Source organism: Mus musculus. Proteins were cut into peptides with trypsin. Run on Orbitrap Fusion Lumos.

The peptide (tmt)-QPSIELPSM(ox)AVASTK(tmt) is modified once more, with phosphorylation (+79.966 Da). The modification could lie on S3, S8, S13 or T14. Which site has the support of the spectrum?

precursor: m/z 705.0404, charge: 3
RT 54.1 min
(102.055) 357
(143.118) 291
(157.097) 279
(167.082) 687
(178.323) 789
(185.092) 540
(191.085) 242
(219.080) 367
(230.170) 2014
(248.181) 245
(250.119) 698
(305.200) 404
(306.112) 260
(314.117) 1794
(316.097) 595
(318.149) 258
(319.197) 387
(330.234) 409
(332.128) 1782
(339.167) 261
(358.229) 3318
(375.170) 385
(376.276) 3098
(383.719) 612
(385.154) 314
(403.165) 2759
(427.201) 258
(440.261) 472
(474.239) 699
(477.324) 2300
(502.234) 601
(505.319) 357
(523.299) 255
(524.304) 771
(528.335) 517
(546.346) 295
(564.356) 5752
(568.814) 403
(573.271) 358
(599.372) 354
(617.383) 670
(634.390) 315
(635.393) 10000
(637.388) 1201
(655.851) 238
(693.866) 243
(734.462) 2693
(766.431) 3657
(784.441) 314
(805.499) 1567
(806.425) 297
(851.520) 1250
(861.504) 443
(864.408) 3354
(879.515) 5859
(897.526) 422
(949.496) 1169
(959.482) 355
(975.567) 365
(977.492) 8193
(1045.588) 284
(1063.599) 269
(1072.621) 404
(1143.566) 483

The peptide is (tmt)-QPS(ph)IELPSM(ox)AVASTK(tmt); the site is S3. The modification must be on S3, not on S8, to fit y9^2 at 568.814, b5 at 864.408 and b6 at 977.492. Judged by y3 at 564.356, y4 at 635.393 and b6 at 977.492, the fit is to S3 and not to S13. Supporting ion data: y3 at 564.356, y4 at 635.393 and b6 at 977.492. Fit: S3, not T14.

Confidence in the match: very high
Peak identities:
* 102.055 = imm(E)
* 157.097 = internal-PS-CO
* 167.082 = internal-PS-H2O
* 185.092 = internal-PS
* 191.085 = internal-M(ox)A-CO
* 219.080 = internal-M(ox)A
* 230.170 = cleaved tag
* 306.112 = internal-SM(ox)A
* 314.117 = internal-PSM(ox)-H2O
* 318.149 = internal-M(ox)AV
* 330.234 = a1
* 332.128 = internal-PSM(ox)
* 358.229 = b1
* 376.276 = y1
* 403.165 = internal-PSM(ox)A
* 477.324 = y2
* 502.234 = internal-PSM(ox)AV
* 524.304 = b3-H3PO4
* 546.346 = y3-H2O
* 564.356 = y3
* 568.814 = y9^2
* 573.271 = internal-PSM(ox)AVA
* 617.383 = y4-H2O
* 635.393 = y4
* 637.388 = b4-H3PO4
* 734.462 = y5
* 766.431 = b5-H3PO4
* 805.499 = y6
* 864.408 = b5
* 879.515 = b6-H3PO4
* 949.496 = a6
* 959.482 = b6-H2O
* 975.567 = y8-CH4SO
* 977.492 = b6
* 1063.599 = b8-H3PO4
* 1072.621 = y9-CH4SO
* 1143.566 = b8-H2O